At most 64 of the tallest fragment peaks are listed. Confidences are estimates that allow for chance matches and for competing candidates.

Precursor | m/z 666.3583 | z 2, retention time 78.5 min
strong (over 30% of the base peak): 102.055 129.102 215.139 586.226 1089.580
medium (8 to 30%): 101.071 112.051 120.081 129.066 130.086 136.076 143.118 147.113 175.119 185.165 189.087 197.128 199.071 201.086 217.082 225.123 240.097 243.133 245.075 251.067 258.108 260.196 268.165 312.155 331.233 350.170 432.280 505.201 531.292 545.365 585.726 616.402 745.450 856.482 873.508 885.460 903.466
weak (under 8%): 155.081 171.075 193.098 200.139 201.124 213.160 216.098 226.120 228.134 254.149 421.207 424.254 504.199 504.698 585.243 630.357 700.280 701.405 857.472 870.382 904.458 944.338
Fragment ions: 147.113: y1 +K; 260.196: y2 +L; 331.233: y3 +A; 432.280: y4 +T; 545.365: y5 +L; 616.402: y6 +A; 745.450: y7 +E; 873.508: y8 +Q; 1089.580: y10 +SE; 243.133: b2 +EI; 129.102: y1-H2O; 130.086: y1-NH3; 856.482: y8-NH3; 225.123: b2-H2O; 312.155: b3-H2O; 102.055: a1; 215.139: a2; 101.071: imm. Q
Candidates:
  EISEQEALTALK (0.99)
Formula: C57H98N14O22 | Theoretical neutral mass: 1330.6980 Da | Precursor error: +3.0 ppm

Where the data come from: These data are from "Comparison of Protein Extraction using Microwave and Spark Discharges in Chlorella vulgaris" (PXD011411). This one is from Chlorella vulgaris. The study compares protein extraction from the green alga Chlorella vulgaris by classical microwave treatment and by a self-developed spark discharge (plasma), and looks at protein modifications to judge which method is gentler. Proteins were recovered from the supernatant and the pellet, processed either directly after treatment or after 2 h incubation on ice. Sample conditions: material: whole cells; treatment: spark discharge; extract: pellet; time: directly processed. The digesting enzyme was trypsin. For these measurements the instrument was Q Exactive and fragmentation was done by HCD.